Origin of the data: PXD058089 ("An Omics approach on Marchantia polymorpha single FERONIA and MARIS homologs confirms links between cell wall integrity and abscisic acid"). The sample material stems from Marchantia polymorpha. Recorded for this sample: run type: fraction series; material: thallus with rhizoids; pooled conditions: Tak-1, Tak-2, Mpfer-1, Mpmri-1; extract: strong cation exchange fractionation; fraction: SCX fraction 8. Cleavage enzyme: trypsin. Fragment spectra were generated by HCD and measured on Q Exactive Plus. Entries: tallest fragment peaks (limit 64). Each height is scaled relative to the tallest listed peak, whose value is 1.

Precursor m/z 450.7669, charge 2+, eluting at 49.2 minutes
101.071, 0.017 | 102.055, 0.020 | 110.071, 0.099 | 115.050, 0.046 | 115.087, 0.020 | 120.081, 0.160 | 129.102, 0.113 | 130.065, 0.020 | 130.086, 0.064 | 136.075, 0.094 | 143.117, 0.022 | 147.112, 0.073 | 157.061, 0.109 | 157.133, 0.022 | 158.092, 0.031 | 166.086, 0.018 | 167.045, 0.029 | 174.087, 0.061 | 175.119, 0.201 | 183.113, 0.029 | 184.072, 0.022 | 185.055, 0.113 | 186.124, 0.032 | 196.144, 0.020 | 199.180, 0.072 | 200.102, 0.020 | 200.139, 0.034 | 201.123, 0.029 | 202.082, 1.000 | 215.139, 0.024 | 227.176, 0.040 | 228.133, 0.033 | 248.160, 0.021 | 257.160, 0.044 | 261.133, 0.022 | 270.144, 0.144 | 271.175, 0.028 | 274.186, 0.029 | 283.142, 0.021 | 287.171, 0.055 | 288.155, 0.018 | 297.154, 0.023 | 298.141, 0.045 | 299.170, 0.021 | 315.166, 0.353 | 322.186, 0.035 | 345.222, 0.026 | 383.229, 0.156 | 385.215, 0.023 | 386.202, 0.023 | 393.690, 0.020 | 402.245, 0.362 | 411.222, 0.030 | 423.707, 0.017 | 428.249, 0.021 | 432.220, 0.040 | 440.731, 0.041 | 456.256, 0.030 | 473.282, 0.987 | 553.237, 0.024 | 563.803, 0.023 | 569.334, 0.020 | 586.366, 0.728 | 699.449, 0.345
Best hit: SNLLAGAVR, 0.99
Monoisotopic mass: 899.5189 Da
Explained intensity: 74%
Backbone bonds with an ion: 7 of 8
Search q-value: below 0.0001
Residues whose order the peaks leave open: S1-N2
Peak annotations:
202.08  b2
473.28  y5
586.37  y6
402.25  y4
315.17  b3
699.45  y7
175.12  y1
185.06  b2-NH3
199.18  internal LL-CO
174.09  a2
287.17  a3
298.14  b3-NH3
257.16  y2-NH3
227.18  internal LL
200.14  internal NL-CO
228.13  internal NL
158.09  y1-NH3
411.22  b4-NH3
456.26  y5-NH3
274.19  y2
345.22  y3
297.15  b3-H2O
385.22  y4-NH3
184.07  b2-H2O
428.25  b4
299.17  internal AGAV
200.10  internal AGA
569.33  y6-NH3